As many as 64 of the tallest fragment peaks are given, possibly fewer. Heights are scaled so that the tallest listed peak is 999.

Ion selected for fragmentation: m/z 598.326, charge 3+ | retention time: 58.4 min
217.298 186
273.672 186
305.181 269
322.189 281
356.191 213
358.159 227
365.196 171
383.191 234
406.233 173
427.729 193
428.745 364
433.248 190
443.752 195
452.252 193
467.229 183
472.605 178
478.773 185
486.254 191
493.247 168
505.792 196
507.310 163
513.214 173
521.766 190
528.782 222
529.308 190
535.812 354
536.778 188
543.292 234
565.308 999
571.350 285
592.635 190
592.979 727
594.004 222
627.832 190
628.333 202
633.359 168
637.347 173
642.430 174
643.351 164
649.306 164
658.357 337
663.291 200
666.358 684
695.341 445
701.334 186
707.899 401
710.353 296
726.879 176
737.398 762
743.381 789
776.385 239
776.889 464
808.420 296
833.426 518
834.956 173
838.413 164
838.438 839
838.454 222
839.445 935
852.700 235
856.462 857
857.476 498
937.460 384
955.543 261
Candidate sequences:
1. (pyro)-EPGIVHQLVTATDKFR (confidence 60%)
Neutral mass: 1791.956 Da
Peaks accounted for: 322.189 y2 | 365.196 internal VHQ | 428.745 b8(2+) | 433.248 y3-17 | 565.308 y4 | 658.357 y11(2+) | 666.358 y5 | 707.899 y12(2+) | 737.398 y6 | 743.381 b7 | 838.438 y7 | 838.454 b8-18 | 839.445 b8-17 | 856.462 b8 | 955.543 b9

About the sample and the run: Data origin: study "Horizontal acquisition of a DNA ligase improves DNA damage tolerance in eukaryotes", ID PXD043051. Organism of origin: Adineta vaga. Recorded for this sample: material: whole animal soluble protein extract. Digestion enzyme: trypsin. Data were collected on timsTOF Pro.